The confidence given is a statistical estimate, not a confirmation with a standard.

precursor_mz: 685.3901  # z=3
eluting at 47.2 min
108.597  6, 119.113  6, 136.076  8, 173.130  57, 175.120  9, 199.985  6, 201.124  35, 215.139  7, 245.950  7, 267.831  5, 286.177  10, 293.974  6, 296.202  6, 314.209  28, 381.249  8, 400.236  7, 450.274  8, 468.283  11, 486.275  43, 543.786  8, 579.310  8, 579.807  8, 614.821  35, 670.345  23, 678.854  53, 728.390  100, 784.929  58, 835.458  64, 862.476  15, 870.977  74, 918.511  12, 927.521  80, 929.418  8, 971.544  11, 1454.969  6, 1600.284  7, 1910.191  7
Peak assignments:
175.120 y1 +R
400.236 y4 +PGA
971.544 y10
486.275 y10++
543.786 y11++ +D
579.310 y12++ +A
614.821 y13++ +A
678.854 y14++ +Q
728.390 y15++ +V
784.929 y16++ +L
835.458 y17++ +T
870.977 y18++ +A
927.521 y19++ +L
201.124 b2 +SI
314.209 b3 +L
670.345 y14-NH3++
862.476 y18-NH3++
918.511 y19-H2O++
296.202 b3-H2O
468.283 b5-H2O
173.130 a2
215.139 int(TL)
286.177 int(LAT)
579.807 y12++ iso1
Sequences that fit:
1. SILATLVQAADSLSGARPGAR (99%)
Mods: none; Formula: C87H152N28O29; Calculated monoisotopic mass: 2053.1280 Da; Precursor error: +10.0 ppm; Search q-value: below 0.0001; Source protein: Ribonuclease Y (rny, A0A4P6HP30); Neutral mass: 2053.148 Da

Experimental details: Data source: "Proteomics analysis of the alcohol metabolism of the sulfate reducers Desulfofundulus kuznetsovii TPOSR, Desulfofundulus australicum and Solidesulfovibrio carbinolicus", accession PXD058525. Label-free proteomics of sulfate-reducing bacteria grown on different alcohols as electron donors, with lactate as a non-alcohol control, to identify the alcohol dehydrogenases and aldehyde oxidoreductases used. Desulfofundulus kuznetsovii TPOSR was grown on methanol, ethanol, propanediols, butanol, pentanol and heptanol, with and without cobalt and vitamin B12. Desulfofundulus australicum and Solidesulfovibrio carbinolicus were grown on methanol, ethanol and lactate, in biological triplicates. Recorded for this sample: material: cells; genotype: wild type; treatment: electron donor: ethanol; dose: 20 mM; medium: sulfate basal medium with cobalt and vitamin B12; time: mid-exponential phase. The protease here was trypsin. MS instrument: Orbitrap Exploris 480 | fragmentation: HCD.